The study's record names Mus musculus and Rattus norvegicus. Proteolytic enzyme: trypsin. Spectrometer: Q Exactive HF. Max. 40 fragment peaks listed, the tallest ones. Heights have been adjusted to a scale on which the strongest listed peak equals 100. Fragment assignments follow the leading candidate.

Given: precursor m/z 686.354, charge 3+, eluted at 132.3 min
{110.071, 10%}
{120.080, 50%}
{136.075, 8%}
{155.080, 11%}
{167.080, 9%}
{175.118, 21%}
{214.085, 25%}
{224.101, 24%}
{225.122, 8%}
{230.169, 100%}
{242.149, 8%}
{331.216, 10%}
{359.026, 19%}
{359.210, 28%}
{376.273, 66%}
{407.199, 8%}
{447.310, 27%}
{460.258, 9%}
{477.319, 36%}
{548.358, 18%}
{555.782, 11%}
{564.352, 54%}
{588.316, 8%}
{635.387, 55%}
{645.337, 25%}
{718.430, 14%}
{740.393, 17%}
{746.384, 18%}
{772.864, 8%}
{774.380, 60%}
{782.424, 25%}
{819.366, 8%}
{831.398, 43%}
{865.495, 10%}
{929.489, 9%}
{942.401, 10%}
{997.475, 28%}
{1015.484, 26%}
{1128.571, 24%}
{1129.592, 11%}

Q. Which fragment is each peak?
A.
120.080,imm F
155.080,internal GP
230.169,cleaved tag
331.216,a1
359.210,b1
376.273,y1
460.258,b2
477.319,y2
564.352,y3
588.316,b3
635.387,y4
645.337,b4
746.384,a5
774.380,b5
782.424,y5
831.398,b6
865.495,y6-CH4SO
929.489,y6
997.475,b8-H2O
1015.484,b8
1128.571,b9

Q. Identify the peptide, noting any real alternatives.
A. {"(tmt)-ETQGEGPSLFM(ox)ASTK(tmt)": "high"}

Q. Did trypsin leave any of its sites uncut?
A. Zero.

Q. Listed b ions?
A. b1, b2, b3, b4, b5, b6, b8 and b9.

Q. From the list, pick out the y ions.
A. y1, y2, y3, y4, y5 and y6.

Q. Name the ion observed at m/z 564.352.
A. m/z 564.352 corresponds to y3, i.e. the last 3 residues (STK), charge 1+.